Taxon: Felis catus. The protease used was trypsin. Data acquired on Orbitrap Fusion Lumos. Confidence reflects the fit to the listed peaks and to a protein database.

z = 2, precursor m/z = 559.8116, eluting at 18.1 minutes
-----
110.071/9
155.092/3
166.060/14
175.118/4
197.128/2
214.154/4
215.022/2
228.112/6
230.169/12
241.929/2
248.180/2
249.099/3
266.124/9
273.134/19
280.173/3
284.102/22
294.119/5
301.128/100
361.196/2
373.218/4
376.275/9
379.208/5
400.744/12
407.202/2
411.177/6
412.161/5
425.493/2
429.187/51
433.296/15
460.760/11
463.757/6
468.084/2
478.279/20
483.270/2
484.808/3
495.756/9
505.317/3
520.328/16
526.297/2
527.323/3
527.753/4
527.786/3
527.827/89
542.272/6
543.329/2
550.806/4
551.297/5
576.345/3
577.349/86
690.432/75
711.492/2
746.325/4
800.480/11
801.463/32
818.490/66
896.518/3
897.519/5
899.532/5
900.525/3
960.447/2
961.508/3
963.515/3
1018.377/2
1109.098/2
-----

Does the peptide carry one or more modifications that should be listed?
Yes. The peptide carries the following: a TMT 6/10/11-plex tag on K8.

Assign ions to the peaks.
mz,ion
376.28,y1
433.30,y2
520.33,y3
577.35,y4
690.43,y5
818.49,y6
478.28,y7++
301.13,b2
429.19,b3
542.27,b4
280.17,y4-H2O++
800.48,y6-H2O
801.46,y6-NH3
400.74,y6-H2O++
411.18,b3-H2O
412.16,b3-NH3
273.13,a2
550.81,precursor-H2O++
551.30,precursor-NH3++
266.12,int HQ
379.21,int HQI
110.07,immonium H
230.17,whole tag

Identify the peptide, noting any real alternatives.
1. YHQIGSGK(tmt)	confident